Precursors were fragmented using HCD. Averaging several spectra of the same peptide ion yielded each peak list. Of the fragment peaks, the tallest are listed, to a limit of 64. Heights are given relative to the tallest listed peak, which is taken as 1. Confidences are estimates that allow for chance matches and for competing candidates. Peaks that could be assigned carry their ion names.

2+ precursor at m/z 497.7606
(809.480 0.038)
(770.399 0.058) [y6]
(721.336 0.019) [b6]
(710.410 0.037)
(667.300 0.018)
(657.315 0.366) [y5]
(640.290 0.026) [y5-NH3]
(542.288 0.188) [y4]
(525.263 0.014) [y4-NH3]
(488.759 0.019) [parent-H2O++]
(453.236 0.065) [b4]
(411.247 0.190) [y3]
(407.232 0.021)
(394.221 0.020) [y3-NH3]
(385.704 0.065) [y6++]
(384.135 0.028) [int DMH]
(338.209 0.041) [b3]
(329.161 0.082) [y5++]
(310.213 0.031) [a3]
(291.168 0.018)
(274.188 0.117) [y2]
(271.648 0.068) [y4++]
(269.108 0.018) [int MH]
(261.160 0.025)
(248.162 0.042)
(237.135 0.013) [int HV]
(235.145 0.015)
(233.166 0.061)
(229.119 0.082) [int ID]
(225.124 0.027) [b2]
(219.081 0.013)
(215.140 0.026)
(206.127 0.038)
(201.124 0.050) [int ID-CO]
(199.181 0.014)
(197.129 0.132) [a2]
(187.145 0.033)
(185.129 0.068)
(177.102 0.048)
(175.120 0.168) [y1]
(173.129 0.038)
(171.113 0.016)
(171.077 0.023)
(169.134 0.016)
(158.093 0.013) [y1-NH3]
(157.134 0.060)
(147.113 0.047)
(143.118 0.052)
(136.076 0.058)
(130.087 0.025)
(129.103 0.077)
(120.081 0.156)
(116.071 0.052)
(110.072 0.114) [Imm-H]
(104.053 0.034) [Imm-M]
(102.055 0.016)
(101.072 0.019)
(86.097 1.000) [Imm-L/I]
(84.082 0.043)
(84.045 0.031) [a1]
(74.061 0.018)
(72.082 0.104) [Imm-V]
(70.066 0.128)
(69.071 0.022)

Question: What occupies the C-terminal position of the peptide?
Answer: Arginine (R)

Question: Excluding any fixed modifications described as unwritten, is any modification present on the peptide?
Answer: Yes, the peptide bears cyclisation to pyroglutamate on Q1.

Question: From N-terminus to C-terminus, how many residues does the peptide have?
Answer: The peptide has 8 residues.

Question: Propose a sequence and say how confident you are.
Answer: Q(-17.03)LIDMHVR
How sure: 0.99

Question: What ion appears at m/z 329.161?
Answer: It is y5++ at m/z 329.161: the last 5 residues (DMHVR), charge 2+.

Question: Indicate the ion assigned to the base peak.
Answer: The peak at m/z 86.097 is assigned to Imm-L/I, which represents the immonium ion of leucine or isoleucine.